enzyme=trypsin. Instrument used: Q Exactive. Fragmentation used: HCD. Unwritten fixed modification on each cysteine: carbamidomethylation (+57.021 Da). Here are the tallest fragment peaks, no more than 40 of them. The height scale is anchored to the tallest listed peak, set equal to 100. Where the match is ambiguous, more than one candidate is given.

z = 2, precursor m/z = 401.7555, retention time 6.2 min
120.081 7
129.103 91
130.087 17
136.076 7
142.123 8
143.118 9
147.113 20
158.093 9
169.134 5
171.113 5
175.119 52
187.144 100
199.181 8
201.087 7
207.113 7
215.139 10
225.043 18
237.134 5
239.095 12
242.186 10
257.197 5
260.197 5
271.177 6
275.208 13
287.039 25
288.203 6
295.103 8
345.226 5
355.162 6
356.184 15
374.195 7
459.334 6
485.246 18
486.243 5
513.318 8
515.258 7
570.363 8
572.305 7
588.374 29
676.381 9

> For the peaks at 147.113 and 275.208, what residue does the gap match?
The separation is 128.095, consistent with lysine (K) at residue mass 128.095.

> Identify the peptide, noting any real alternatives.
TIEALKK
Est. probability: 0.90

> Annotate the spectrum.
m/z 147.113: y1
m/z 275.208: y2
m/z 459.334: y4
m/z 588.374: y5
m/z 215.139: b2
m/z 129.103: y1-18
m/z 130.087: y1-17
m/z 257.197: y2-18
m/z 570.363: y5-18
m/z 187.144: a2

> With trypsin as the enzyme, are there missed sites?
missed=1; after K6.